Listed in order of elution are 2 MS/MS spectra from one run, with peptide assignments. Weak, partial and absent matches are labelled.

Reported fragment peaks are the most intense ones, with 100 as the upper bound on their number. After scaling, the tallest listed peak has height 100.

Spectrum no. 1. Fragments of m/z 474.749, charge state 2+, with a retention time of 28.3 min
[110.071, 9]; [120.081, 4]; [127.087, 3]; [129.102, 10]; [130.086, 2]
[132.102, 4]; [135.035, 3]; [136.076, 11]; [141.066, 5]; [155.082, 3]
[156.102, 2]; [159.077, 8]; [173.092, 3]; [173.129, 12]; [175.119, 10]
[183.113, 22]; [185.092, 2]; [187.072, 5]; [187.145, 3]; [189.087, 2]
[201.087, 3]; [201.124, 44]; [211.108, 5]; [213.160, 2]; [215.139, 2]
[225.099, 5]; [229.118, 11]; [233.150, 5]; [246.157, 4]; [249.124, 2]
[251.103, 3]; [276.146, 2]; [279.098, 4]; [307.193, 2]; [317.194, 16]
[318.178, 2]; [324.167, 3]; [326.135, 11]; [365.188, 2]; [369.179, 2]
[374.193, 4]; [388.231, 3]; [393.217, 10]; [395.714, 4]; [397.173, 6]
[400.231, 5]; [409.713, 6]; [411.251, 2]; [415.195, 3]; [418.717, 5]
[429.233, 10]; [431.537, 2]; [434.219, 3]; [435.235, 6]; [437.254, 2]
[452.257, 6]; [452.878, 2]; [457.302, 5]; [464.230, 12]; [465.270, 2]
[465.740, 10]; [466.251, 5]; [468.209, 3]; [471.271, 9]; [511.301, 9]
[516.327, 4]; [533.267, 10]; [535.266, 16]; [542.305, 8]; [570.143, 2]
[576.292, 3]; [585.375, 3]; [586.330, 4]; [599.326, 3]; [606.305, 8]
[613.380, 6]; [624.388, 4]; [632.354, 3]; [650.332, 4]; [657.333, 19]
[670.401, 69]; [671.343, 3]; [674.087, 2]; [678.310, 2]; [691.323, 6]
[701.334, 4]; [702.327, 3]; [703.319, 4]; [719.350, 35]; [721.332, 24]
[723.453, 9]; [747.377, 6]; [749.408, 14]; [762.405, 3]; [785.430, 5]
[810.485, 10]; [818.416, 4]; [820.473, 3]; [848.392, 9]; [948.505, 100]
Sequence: YDGPKNVR
Confidence: 95%
Alternative assignments: none found
Modified residues: none | Explained intensity: 17% | Source protein: Pericentriolar material 1 protein (PCM1, Q15154) | Precursor neutral mass: 947.483 Da
Peak labels:
* 175.119 = y1
* 388.231 = y3
* 516.327 = y4
* 613.380 = y5
* 307.193 = y5 2+
* 670.401 = y6
* 785.430 = y7
* 393.217 = y7 2+
* 279.098 = b2
* 251.103 = a2
* 465.740 = parent-H2O 2+
* 136.076 = imm. Y
Looks chimeric with: EVDAAM(ox)AAR [z=2] - b2 229.118, y2 246.157, y3 317.194, y4 464.230, y5 535.266, y6 606.305, y7 721.332

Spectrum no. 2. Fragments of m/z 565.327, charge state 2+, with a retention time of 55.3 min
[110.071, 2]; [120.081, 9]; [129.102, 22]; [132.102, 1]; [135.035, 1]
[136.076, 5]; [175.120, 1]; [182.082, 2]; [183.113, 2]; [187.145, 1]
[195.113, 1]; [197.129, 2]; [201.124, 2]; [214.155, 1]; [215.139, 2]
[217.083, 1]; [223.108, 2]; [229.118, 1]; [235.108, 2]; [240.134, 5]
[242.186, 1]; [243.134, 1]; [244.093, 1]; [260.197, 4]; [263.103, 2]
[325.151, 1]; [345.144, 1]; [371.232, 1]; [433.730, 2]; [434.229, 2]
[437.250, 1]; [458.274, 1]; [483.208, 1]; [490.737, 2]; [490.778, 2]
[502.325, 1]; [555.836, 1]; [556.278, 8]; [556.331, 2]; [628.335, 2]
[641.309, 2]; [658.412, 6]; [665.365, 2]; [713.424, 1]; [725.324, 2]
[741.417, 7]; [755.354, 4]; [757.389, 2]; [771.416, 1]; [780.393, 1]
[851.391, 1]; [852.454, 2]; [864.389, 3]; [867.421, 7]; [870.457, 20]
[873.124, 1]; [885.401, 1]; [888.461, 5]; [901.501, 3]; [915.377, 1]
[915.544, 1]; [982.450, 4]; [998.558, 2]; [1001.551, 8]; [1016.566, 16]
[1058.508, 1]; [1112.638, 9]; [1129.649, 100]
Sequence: KLQEEIEKI
Confidence: 55%
Alternative assignments: KLEEQLEKI - 35%
Precursor neutral mass: 1128.639 Da
Peak labels under the best match:
* 132.102 = y1
* 260.197 = y2
* 502.325 = y4
* 888.461 = y7
* 1001.551 = y8
* 242.186 = b2
* 628.335 = b5
* 741.417 = b6
* 870.457 = b7
* 998.558 = b8
* 371.232 = y3-H2O
* 852.454 = b7-H2O
* 490.778 = b8-H2O 2+
* 713.424 = a6
* 1129.649 = parent

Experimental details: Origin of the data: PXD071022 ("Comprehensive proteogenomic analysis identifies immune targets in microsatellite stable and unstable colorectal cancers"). The material is from Homo sapiens. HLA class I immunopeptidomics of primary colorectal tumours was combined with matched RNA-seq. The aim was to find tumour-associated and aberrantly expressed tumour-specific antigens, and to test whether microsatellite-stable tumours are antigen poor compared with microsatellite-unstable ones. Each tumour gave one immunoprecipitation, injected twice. Experimental condition: material: primary tumor tissue (colon); clinical group: colorectal adenocarcinoma; extract: HLA class I peptides (W6/32 immunoprecipitation). Undigested sample; no protease applied. Acquisition instrument: Orbitrap Ascend.